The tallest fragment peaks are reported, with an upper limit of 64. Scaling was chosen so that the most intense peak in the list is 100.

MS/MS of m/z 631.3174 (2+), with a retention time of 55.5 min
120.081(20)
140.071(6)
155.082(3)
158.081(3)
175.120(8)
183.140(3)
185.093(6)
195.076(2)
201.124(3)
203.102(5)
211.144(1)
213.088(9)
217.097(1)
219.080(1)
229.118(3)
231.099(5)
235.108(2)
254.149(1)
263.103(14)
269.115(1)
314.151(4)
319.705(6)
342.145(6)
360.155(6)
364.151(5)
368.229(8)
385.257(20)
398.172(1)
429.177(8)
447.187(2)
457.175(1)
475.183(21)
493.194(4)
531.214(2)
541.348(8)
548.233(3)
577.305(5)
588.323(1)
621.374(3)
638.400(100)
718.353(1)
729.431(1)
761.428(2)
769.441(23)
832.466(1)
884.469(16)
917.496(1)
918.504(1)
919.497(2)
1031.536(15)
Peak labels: 175.120 = y1, 385.257 = y3, 541.348 = y5, 638.400 = y6, 319.705 = y6^2+, 769.441 = y7, 884.469 = y8, 1031.536 = y9, 231.099 = b2, 493.194 = b4, 368.229 = y3-17, 621.374 = y6-17, 213.088 = b2-18, 360.155 = b3-18, 475.183 = b4-18, 203.102 = a2, 155.082 = int. PG, 211.144 = int. PI, 235.108 = int. FD-28, 254.149 = int. PGV, 263.103 = int. FD, 364.151 = int. TFD, 120.081 = imm. F
Best candidate: ETFDMPGVPIR
Posterior probability: 99%
Competing matches: none found
Mods: none
Formula: C56H88N14O17S
Share of listed intensity explained: 81%
Cleavages seen: 7 of 10
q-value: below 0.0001
Organism: Brucella abortus
Neutral mass: 1260.620 Da
Stretches of unproven order: E1-T2, G7-V8, P9-I10

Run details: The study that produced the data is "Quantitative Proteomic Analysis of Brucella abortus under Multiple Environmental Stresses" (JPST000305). Material from Brucella abortus was analysed. Recorded for this sample: strain: 104-M; material: cells. Proteins were subjected to digestion with trypsin. The peptides were measured on Q Exactive.